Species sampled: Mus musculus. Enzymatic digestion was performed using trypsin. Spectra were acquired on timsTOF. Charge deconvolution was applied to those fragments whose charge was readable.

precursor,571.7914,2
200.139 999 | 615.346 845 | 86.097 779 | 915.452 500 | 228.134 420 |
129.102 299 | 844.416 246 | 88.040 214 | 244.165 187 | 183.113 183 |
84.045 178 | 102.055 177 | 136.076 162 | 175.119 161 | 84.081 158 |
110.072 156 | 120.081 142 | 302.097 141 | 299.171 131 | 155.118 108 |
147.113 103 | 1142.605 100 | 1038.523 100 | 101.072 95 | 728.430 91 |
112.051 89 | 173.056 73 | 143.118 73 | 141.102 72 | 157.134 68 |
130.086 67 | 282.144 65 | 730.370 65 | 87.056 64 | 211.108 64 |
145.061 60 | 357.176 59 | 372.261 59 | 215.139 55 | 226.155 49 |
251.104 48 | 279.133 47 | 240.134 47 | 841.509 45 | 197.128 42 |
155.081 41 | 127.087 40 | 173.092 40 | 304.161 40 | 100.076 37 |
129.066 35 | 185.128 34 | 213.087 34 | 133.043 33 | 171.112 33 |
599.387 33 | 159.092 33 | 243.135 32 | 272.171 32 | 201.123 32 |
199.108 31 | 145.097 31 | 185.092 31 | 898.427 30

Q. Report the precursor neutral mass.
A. Result 1141.568 Da; calc: (m/z − 1.00728) × 2.

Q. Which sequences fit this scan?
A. NLANDPTIER (prob. 99%)

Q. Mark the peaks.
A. 84.045 [imm. E-H2O]; 86.097 [imm. L/I]; 87.056 [a1+]; 88.040 [imm. D]; 102.055 [imm. E]; 157.134 [LA-CO internal]; 171.112 [PT-CO internal]; 175.119 [y1+]; 185.092 [DP-CO internal]; 185.128 [LA internal]; 197.128 [TI-H2O internal]; 199.108 [PT internal]; 200.139 [a2+]; 211.108 [b2-NH3+]; 213.087 [DP internal]; 215.139 [TI internal]; 228.134 [b2+]; 243.135 [IE internal]; 282.144 [b3-NH3+]; 299.171 [b3+]; 304.161 [y2+]; 357.176 [y6-NH3++]; 615.346 [y5+]; 730.370 [y6+]; 844.416 [y7+]; 898.427 [y8-NH3+]; 915.452 [y8+]

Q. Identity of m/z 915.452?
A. The signal at m/z 915.452 is annotated y8+: the last 8 residues (ANDPTIER), charge 1+.

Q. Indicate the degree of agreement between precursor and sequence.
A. The calculated m/z comes out at 571.7937, for an error of -3.9 ppm.